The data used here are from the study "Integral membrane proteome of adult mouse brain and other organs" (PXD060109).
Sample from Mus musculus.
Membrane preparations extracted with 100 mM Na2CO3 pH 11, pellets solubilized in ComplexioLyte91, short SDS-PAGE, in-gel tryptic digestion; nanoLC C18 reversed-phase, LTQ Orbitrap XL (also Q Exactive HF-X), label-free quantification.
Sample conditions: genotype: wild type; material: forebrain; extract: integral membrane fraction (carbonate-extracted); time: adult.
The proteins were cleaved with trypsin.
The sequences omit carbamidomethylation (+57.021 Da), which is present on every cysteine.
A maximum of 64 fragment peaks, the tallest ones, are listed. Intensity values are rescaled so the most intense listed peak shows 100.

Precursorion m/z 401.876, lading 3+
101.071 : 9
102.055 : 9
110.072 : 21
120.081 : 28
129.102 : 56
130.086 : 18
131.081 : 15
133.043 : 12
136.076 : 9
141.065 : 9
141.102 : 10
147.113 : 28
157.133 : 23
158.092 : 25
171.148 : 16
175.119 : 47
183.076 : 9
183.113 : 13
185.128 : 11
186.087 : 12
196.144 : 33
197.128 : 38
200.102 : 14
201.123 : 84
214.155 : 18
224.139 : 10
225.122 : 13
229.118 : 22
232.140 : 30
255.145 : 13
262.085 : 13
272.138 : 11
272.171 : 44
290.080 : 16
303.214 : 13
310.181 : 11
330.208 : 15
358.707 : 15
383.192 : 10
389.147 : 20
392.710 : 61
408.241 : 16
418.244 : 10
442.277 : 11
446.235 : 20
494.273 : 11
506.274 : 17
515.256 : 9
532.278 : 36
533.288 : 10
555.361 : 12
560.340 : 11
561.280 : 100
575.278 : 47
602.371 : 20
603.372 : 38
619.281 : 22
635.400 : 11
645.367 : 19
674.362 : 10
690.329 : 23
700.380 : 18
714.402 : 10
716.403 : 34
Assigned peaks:
147.113,y1
303.214,y2
418.244,y3
532.278,y4
645.367,y5
716.403,y6
358.707,y6²⁺
408.241,y7²⁺
290.080,b2
389.147,b3
129.102,y1-H2O
130.086,y1-NH3
515.256,y4-NH3
133.043,a1
262.085,a2
102.055,immonium E
Top hit: CEVVALNDRK
How sure: 0.99
Calculated monoisotopic mass: 1202.6078 Da
Explained intensity: 23%
From protein: Junctional adhesion molecule C (Jam3, Q9D8B7)
Position in protein: 115-124
Organism: Mus musculus
Measured neutral mass: 1202.606 Da
Order taken from the database: C1-E2